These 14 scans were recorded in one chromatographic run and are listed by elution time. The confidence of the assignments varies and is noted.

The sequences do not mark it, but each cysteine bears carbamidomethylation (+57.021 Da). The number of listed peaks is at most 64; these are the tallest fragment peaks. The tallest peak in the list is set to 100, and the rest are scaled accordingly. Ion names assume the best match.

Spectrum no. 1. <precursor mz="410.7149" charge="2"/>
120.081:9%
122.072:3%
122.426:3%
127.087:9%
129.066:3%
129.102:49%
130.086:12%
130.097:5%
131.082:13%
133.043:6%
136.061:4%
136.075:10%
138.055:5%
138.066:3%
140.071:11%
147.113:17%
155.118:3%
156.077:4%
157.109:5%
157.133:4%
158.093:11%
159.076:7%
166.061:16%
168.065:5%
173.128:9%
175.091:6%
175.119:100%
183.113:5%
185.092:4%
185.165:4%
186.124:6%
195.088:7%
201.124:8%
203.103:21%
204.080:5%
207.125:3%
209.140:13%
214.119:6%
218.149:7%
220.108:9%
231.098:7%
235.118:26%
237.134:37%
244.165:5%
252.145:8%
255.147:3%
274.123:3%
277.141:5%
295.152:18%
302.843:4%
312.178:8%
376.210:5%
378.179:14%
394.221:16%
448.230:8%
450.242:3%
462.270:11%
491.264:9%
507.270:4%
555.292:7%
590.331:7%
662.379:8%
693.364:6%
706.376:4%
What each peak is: 147.113 (y1) | 218.149 (y2) | 378.179 (y3) | 491.264 (y4) | 590.331 (y5) | 231.098 (b2) | 129.102 (y1-H2O) | 130.086 (y1-NH3) | 201.124 (y2-NH3) | 203.103 (a2) | 133.043 (C(cam) immonium)
ID: TEVLCAK [good, 85%] or something else [speculative, 15%]

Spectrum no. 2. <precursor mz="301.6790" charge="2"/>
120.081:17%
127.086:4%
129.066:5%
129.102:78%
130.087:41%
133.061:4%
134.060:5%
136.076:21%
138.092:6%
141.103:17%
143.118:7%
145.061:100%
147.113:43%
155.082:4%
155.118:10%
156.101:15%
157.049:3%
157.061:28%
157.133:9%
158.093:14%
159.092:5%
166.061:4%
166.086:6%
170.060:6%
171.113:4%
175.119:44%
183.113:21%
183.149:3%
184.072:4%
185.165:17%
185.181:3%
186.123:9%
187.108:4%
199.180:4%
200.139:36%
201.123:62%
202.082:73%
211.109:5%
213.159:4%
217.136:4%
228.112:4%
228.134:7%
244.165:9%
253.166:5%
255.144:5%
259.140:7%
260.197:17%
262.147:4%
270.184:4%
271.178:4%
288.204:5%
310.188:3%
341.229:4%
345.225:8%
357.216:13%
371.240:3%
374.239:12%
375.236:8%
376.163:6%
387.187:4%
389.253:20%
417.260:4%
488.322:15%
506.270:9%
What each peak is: none made
ID: no reliable match

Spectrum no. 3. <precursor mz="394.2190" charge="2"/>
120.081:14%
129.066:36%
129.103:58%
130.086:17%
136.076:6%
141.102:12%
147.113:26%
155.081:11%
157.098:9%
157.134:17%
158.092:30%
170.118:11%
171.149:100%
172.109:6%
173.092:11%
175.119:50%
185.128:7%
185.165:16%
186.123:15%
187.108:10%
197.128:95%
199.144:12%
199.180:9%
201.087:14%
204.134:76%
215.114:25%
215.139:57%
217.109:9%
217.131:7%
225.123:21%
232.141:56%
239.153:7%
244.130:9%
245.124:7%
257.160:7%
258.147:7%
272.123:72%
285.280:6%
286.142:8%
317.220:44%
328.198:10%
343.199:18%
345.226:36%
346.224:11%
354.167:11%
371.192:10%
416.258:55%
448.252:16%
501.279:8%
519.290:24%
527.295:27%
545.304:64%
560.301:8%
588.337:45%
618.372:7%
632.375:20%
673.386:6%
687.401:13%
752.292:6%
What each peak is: 175.119 (y1) | 232.141 (y2) | 345.226 (y3) | 416.258 (y4) | 545.304 (y5) | 158.092 (y1-NH3) | 215.114 (y2-NH3) | 328.198 (y3-NH3) | 527.295 (y5-H2O) | 225.123 (b2-H2O) | 354.167 (b3-H2O) | 215.139 (a2)
ID: EIEALGR [good, 90%]
Further peaks fit a co-eluting peptide: VVGDVIGK, 2+, precursor 393.74. Ions: 147.113 (y1) | 199.144 (b2) | 204.134 (y2) | 317.220 (y3) | 371.192 (b4) | 588.337 (y6) | 687.401 (y7)

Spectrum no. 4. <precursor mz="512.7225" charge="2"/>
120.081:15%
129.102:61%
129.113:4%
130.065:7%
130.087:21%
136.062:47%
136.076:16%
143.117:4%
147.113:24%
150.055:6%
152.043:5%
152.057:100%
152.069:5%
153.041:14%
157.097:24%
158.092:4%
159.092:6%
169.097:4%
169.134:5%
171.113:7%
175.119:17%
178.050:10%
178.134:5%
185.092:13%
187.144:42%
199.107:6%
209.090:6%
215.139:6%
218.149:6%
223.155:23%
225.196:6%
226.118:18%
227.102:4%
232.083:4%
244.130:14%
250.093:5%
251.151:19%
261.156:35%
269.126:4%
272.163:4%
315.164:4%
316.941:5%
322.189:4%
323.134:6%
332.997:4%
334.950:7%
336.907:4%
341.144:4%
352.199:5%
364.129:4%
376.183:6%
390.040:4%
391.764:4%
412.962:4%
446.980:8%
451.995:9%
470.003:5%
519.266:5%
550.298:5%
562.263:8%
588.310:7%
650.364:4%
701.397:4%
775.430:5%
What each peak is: none made
ID: unknown

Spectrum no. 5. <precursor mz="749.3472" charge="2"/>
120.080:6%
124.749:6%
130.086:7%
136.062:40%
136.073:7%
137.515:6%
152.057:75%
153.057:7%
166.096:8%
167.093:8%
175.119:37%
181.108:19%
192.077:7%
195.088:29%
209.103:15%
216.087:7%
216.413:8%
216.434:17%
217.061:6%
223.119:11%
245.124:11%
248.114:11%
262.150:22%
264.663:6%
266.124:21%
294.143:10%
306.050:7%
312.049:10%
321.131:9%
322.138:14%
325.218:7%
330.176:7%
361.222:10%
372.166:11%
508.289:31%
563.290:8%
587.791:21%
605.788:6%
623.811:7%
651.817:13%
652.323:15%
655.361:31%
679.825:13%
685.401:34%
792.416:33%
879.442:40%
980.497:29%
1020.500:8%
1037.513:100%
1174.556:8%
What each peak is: none made
ID: unknown

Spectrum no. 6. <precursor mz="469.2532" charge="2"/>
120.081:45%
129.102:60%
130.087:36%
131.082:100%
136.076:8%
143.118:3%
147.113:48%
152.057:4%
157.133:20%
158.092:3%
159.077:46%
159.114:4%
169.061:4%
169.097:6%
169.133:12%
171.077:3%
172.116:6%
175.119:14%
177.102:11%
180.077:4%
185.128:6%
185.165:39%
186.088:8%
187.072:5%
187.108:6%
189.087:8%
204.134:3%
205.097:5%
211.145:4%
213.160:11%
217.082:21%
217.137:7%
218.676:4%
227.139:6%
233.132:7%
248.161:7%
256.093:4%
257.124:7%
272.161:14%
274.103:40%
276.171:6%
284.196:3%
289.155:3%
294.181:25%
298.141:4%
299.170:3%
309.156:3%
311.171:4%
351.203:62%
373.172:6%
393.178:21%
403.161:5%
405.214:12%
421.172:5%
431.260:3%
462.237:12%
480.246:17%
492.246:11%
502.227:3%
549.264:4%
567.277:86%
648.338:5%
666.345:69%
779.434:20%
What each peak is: none made
ID: unknown

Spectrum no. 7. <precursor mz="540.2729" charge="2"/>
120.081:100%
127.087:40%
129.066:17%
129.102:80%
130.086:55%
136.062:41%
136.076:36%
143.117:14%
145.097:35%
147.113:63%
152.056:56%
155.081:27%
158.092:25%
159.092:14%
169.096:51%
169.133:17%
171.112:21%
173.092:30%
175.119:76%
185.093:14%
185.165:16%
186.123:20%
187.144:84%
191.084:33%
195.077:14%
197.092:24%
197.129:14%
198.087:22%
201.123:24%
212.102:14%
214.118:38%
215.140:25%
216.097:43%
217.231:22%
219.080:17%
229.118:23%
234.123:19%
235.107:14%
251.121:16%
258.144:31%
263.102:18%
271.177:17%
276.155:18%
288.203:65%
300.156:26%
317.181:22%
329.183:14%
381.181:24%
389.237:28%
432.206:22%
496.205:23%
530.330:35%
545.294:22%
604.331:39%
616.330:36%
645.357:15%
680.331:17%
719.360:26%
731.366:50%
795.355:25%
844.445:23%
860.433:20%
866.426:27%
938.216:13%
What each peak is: 147.113 (y1) | 276.155 (y2) | 389.237 (y3) | 604.331 (y5) | 719.360 (y6) | 866.426 (y7) | 214.118 (b2) | 129.102 (y1-H2O) | 130.086 (y1-NH3) | 258.144 (y2-H2O) | 197.092 (b2-NH3) | 186.123 (a2) | 329.183 (internal SQL) | 120.081 (F immonium)
ID: VNFDSQLEK [good, 95%]

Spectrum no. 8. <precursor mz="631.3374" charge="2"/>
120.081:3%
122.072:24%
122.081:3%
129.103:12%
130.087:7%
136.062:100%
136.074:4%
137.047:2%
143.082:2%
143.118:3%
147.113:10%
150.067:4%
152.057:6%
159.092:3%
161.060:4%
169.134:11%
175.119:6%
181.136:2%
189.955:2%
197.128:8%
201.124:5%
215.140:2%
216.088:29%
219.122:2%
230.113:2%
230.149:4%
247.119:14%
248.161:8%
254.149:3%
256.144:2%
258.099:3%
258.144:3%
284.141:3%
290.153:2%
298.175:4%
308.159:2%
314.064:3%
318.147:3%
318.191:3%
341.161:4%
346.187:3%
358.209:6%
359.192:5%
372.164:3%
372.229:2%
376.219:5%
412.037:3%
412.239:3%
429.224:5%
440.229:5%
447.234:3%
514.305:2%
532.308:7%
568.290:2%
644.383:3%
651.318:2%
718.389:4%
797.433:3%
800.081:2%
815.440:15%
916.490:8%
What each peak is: none made
ID: unidentified

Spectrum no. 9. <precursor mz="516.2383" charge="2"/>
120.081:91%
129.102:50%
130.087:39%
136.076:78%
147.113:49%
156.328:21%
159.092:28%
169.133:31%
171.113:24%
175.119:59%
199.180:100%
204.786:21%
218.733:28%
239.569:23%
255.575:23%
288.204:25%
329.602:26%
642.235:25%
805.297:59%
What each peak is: none made
ID: none found

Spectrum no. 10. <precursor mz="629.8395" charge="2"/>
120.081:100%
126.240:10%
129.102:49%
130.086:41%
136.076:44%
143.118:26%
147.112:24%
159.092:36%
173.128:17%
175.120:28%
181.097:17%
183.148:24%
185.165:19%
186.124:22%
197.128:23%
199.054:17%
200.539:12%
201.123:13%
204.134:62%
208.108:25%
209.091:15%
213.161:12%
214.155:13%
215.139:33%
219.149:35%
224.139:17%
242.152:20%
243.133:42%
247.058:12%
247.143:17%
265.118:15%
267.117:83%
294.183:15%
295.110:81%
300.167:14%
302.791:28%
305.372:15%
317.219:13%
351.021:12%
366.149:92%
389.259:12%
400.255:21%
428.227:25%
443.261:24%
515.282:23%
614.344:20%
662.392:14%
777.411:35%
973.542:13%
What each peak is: none made
ID: none found

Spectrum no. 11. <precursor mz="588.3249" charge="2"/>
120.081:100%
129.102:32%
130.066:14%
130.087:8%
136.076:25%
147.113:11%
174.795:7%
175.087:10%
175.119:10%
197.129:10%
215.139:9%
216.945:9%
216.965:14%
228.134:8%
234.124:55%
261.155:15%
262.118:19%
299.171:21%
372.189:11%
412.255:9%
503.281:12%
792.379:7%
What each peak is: none made
ID: not identified

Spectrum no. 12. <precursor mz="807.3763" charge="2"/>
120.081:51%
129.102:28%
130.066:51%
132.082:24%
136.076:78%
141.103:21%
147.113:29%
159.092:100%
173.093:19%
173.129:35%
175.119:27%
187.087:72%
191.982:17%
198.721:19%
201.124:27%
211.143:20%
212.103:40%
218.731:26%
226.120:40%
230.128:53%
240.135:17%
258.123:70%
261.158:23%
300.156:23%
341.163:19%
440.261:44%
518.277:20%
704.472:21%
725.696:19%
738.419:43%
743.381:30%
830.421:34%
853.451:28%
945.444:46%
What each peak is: none made
ID: no reliable match

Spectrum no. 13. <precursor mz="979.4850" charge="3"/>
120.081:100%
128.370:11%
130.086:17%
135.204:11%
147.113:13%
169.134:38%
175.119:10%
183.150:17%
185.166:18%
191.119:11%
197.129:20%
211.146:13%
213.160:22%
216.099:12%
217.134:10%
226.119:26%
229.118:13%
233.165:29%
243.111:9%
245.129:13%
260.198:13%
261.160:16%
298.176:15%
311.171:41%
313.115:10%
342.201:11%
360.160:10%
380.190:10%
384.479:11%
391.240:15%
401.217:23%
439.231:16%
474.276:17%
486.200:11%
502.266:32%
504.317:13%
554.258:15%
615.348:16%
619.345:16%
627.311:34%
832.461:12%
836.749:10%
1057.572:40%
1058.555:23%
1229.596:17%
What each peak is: 147.113 (y1) | 260.198 (y2) | 391.240 (y3) | 504.317 (y4) | 619.345 (y5) | 832.461 (y7) | 1057.572 (y9) | 1229.596 (y11) | 130.086 (y1-NH3) | 191.119 (a2) | 216.099 (internal GSA) | 298.176 (internal PLS) | 311.171 (internal PVN) | 360.160 (internal DLM) | 439.231 (internal PQNV) | 502.266 (internal PLSGF) | 554.258 (internal PQNVD) | 615.348 (internal PLSGFI) | 120.081 (F immonium)
ID: AFDGSAPLSGFIPVNSFGDPQNVDLMLK [good, 90%]

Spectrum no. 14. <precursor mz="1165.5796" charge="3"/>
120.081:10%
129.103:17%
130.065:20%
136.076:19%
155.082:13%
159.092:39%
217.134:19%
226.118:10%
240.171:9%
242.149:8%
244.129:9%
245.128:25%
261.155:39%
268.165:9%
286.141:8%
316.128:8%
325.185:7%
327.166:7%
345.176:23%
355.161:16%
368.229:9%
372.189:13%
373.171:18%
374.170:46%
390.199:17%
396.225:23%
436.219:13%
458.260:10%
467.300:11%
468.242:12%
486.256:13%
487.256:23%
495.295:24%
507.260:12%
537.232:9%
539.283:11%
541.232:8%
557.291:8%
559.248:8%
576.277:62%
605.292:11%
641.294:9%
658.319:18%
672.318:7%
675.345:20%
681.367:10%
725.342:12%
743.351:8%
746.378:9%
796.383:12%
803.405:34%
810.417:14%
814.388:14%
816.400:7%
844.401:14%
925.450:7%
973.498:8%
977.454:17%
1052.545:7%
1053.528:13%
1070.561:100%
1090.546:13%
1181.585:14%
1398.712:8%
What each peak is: none made
ID: unidentified

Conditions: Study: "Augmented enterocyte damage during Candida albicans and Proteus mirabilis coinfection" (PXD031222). Species listed for the study: Candida albicans and Proteus mirabilis HI4320. Sample conditions: strain: HI4320; medium: KBM cell culture medium; treatment: none (unconditioned medium); time: 5 h. The peptides result from digestion with trypsin. What were the spectra measured on? Q Exactive HF.